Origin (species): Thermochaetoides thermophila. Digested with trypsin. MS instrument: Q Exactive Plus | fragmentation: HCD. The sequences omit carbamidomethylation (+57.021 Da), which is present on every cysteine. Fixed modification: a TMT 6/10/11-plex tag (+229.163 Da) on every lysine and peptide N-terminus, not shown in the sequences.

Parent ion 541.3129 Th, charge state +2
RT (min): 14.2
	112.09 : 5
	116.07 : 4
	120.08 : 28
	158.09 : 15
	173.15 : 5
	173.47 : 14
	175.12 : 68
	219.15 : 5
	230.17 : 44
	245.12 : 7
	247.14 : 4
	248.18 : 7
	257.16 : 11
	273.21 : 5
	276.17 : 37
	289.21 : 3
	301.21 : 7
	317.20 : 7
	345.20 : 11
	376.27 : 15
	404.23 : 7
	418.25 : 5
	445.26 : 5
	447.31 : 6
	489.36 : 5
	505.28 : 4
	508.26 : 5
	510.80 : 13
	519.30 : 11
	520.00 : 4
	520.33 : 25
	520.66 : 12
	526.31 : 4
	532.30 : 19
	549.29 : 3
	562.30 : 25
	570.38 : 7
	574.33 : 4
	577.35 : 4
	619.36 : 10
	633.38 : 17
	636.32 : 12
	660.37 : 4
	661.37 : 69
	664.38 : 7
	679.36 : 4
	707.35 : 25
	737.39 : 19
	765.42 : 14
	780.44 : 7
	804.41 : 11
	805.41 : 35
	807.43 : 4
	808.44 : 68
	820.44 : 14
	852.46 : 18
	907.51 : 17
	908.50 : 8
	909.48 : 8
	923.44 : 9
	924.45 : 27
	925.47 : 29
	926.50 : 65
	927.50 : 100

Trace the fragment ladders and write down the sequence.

At charge 2+, a precursor m/z of 541.3129 gives a neutral mass of 1080.611 Da.

y series (read from the C-terminus; start 19.018, water plus a proton):
y1 175.12: +156.10 = R
y ion 577.35: +402.23 = a gap, left open
y ion 664.38: +87.03 = S
y ion 765.42: +101.04 = T
How far from the last y ion to MH+? 316.20 = S with the terminal +229.16

The b ladder begins at 1.007 (a proton) and is read from the N-terminus:
b1 317.20: +316.19 = S with the terminal +229.16
b2 418.25: +101.05 = T
b3 505.28: +87.03 = S
b4 562.30: +57.02 = G
b5 661.37: +99.07 = V
b6 808.44: +147.07 = F
b7 907.51: +99.07 = V
Step from the last b ion to MH+ less water: 156.10 = R

STSGVFVR, calculated mass 1080.613 Da, is the peptide that was matched.

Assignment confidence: 99%
Peak assignments:
immonium R-NH3 112.09
immonium F 120.08
y1-NH3 158.09
y1 175.12
cleaved tag 230.17
y2-NH3 257.16
a1 289.21
b1 317.20
y3-NH3 404.23
b2 418.25
b3 505.28
prec-H2O^2 532.30
b4 562.30
y5 577.35
a5 633.38
b5 661.37
y6 664.38
y7 765.42
a6 780.44
b6 808.44
b7 907.51